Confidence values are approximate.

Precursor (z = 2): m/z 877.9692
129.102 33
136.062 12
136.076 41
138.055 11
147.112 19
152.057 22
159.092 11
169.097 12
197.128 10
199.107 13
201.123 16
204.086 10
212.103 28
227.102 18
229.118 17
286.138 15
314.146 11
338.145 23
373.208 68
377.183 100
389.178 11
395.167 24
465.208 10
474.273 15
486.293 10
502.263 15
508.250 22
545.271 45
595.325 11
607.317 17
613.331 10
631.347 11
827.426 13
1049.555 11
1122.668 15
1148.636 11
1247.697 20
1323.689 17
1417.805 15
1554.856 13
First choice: EAHGIVVTDVTFLPEK
Chance of being right: 99%
Modifications: none | Molecular formula: C80H127N19O25 | Error: -0.7 ppm | Cleavages seen: 9 of 15 | Protein match: Guanine nucleotide-exchange factor SEC12 (Preb, Q9WUQ2) | Residues: 340-355
What each peak is:
129.102,y1-H2O+
147.112,y1+
338.145,b3+
373.208,y3+
395.167,b4+
486.293,y4+
502.263,b10-H2O++
508.250,b5+
607.317,b6+
1049.555,y9+
1148.636,y10+
1247.697,y11+
1417.805,y13+
1554.856,y14+

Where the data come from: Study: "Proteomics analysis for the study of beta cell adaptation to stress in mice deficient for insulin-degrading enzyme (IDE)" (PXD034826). Taxon: Mus musculus. Proteolysis was carried out with trypsin. Tandem mass spectra were obtained on timsTOF. These are deconvoluted peaks, so an ion of higher charge, the precursor included, can appear at its 1+ m/z.